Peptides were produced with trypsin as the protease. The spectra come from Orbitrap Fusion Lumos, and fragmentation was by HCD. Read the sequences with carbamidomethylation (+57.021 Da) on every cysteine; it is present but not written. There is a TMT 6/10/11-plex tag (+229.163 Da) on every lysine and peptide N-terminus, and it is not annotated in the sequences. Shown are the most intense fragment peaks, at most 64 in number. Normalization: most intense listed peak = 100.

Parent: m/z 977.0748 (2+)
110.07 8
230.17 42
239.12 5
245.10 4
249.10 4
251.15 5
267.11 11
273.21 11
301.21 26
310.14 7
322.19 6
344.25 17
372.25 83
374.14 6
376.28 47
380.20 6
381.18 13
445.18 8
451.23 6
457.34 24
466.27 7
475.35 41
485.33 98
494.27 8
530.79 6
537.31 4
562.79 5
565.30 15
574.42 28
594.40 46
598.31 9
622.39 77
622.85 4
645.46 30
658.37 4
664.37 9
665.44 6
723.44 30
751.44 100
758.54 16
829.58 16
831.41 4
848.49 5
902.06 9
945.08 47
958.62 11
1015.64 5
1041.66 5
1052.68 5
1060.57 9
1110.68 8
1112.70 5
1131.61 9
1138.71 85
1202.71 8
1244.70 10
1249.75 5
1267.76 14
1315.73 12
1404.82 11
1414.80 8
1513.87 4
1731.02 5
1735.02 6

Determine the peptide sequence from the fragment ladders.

Precursor at m/z 977.0748 and 2+, hence neutral mass 1952.135 Da.

From the C-terminus, the y series, with water plus one proton (19.018) as its origin:
y1 376.28: +357.26 = K(+229.16)
y2 475.35: +99.07 = V
y3 574.42: +99.07 = V
y4 645.46: +71.04 = A
y5 758.54: +113.08 = L/I
y6 829.58: +71.04 = A
y7 958.62: +129.04 = E
y9 1202.71: +244.09 = a gap that fits M(+15.99) + P (order open)
Remainder from the last y ion to MH+: 750.43 = unidentified residues

Series: b; read from: N-terminus; start: a proton (1.007):
b1 301.21: +300.20 = A with the terminal +229.16
b2 372.25: +71.04 = A
b3 485.33: +113.08 = L/I
b4 622.39: +137.06 = H
b5 751.44: +129.05 = E
b6 848.49: +97.05 = P

Given the precursor mass, the b ion at 848.49 and the y ion at 958.62 break bonds that are 147.04 apart: M(+15.99)

AALHEPM(ox)EALAVVK, calculated mass 1952.117 Da, is the peptide that was matched. Note that the steps do not separate L from I.

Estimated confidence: near certain
Peak assignments:
110.07: H immonium
230.17: whole tag
239.12: int HE-CO
245.10: int PM(ox)
249.10: int HE-H2O
251.15: int LH
267.11: int HE
273.21: a1
301.21: b1
322.19: int ALH
344.25: a2
372.25: b2
374.14: int EPM(ox)
376.28: y1
380.20: int LHE
445.18: int PM(ox)EA
451.23: int ALHE
457.34: a3
475.35: y2
485.33: b3
562.79: b8++
574.42: y3
594.40: a4
598.31: b9++
622.39: b4
645.46: y4
723.44: a5
751.44: b5
758.54: y5
829.58: y6
848.49: b6
945.08: precursor-CH4SO++
958.62: y7
1041.66: y8-CH4SO
1060.57: b8-CH4SO
1131.61: b9-CH4SO
1138.71: y9-CH4SO
1202.71: y9
1244.70: b10-CH4SO
1267.76: y10-CH4SO
1315.73: b11-CH4SO
1404.82: y11-CH4SO
1414.80: b12-CH4SO
1513.87: b13-CH4SO